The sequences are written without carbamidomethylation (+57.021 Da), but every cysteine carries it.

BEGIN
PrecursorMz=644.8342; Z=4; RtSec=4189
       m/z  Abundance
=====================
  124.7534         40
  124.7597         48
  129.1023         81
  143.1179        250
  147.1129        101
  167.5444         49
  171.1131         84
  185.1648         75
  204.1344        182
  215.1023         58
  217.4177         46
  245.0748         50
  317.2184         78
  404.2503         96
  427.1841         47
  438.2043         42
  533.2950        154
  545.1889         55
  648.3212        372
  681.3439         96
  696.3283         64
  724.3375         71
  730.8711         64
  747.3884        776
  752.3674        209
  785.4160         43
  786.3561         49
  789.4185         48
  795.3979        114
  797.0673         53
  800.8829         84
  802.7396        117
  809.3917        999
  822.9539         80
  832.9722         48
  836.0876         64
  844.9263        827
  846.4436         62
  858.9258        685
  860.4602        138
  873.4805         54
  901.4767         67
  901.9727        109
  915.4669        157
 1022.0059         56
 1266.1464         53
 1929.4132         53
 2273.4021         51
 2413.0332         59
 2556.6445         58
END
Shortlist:
  AVERCSQTNSRTLNVIVDESLGK 99%
Modifications: only the fixed ones
Formula: C105H182N34O39S
Monoisotopic mass: 2575.3024 Da
Mass error: +2.0 ppm
Backbone bonds with an ion: 13 of 22
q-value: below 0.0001
Protein: Serine/threonine-protein kinase TOR (LOC113507623, A0A7E5WZH8)
Residues: 584-606
Species: Trichoplusia ni
Neutral mass: 2575.308 Da
Annotation: y1 (147.1129), y2 (204.1344), y3 (317.2184), y4 (404.2503), y5 (533.2950), y6 (648.3212), y7 (747.3884), y15²⁺ (822.9539), y16²⁺ (873.4805), y21³⁺ (802.7396), b2 (171.1131), b13²⁺ (752.3674), b14²⁺ (809.3917), b15²⁺ (858.9258), b16²⁺ (915.4669), y1-H2O (129.1023), b14-NH3²⁺ (800.8829), a2 (143.1179), int(VD) (215.1023), int(DE) (245.0748)

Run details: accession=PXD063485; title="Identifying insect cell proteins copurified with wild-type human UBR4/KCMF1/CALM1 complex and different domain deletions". The sample originates from Trichoplusia ni. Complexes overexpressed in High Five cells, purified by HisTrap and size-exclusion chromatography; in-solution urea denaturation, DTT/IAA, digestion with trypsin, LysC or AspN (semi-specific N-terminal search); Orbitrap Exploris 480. Experimental condition: strain: High Five cells; material: purified recombinant human UBR4/KCMF1/CALM1 complex with copurified insect proteins; extract: HisTrap affinity and size-exclusion purification. Digestion of the proteins employed trypsin. Peptides were fragmented with HCD and the spectra were recorded on Orbitrap Exploris 480.